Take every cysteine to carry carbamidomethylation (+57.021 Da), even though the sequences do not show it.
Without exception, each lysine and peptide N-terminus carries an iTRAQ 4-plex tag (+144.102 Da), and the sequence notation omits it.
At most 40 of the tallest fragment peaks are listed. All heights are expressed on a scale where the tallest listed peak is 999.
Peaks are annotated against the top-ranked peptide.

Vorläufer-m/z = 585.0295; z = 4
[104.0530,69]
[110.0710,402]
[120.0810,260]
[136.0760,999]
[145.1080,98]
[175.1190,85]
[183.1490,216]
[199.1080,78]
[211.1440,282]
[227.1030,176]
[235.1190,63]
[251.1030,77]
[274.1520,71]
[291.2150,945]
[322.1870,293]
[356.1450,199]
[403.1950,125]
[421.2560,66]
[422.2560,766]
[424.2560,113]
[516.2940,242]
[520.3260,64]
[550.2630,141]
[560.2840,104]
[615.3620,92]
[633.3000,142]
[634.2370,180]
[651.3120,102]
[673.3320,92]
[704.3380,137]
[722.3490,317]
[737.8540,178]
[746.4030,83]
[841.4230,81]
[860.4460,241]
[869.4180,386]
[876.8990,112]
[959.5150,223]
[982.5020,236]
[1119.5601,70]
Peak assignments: 291.2150 = y1+ +K | 422.2560 = y2+ +M | 274.1520 = b1+ +E | 403.1950 = b2+ +E | 550.2630 = b3+ +F | 651.3120 = b4+ +T | 722.3490 = b5+ +A | 869.4180 = b6+ +F | 982.5020 = b7+ +L | 1119.5601 = b8+ +H | 560.2840 = b8++ | 673.3320 = b10++ +PE | 737.8540 = b11++ +E | 876.8990 = b13++ +YD | 633.3000 = b4-H2O+ | 704.3380 = b5-H2O+ | 841.4230 = a6+ | 199.1080 = PE-CO internal | 227.1030 = PE internal | 235.1190 = HP internal | 356.1450 = PEE internal | 634.2370 = PEEYD internal | 104.0530 = immonium M | 110.0710 = immonium H | 120.0810 = immonium F | 136.0760 = immonium Y | 145.1080 = cleaved tag
ID: EEFTAFLHPEEYDYMK
Assignment confidence: 99%
Not ruled out: none found
PTMs: only the fixed ones | Chemical formula: C103[13C]6H153N21[15N]2O32S | Calculated mass: 2336.0915 Da | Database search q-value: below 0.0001 | Protein's organism: Mus musculus | Residues whose order the peaks leave open: P9-E10, Y12-D13

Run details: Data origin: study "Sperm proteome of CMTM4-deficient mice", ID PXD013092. Sample source (organism): Mus musculus. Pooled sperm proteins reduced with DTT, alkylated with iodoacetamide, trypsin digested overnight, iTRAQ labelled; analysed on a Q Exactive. The sample: material: sperm; itraq mix: Cmtm4 knockout and wild type. Proteolytic enzyme: trypsin. Instrument: Q Exactive.